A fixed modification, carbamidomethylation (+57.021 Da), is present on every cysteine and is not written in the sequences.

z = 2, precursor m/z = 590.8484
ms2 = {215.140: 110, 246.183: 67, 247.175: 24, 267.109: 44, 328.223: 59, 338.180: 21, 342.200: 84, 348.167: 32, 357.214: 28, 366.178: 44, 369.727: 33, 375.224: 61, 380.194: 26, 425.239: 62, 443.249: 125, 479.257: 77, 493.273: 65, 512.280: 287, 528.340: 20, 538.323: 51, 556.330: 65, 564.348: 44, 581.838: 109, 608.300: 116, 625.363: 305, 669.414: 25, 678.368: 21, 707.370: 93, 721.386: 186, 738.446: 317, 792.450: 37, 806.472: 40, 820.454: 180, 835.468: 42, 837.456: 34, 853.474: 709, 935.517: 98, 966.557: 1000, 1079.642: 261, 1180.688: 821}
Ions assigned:
246.183,y2 +VK
375.224,y3 +E
512.280,y4 +H
625.363,y5 +L
738.446,y6 +L
369.727,y6++
853.474,y7 +D
966.557,y8 +I
1079.642,y9 +L
215.140,b2 +TL
328.223,b3 +I
443.249,b4 +D
556.330,b5 +L
669.414,b6 +L
806.472,b7 +H
935.517,b8 +E
357.214,y3-H2O
835.468,y7-H2O
425.239,b4-H2O
538.323,b5-H2O
528.340,a5
581.838,parent-H2O++
1180.688,parent
267.109,internal HE
342.200,internal LID
348.167,internal HEV-H2O
366.178,internal HEV
380.194,internal LHE
479.257,internal DLLH
493.273,internal LLHE
Rank 1: TLIDLLHEVK (confident)
Modified residues: none | Calculated mass: 1179.6863 Da | Precursor error: -3.5 ppm | Intensity explained: 87% | Observed mass: 1179.682 Da

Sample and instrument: Sample source (organism): Akkermansia muciniphila ATCC BAA-835. Conditions of this sample: strain: ATCC BAA-835; treatment: monoculture; medium: BHI base medium; material: cell pellet; time: 24 h. Proteins were subjected to digestion with trypsin. Instrument of acquisition: timsTOF Pro.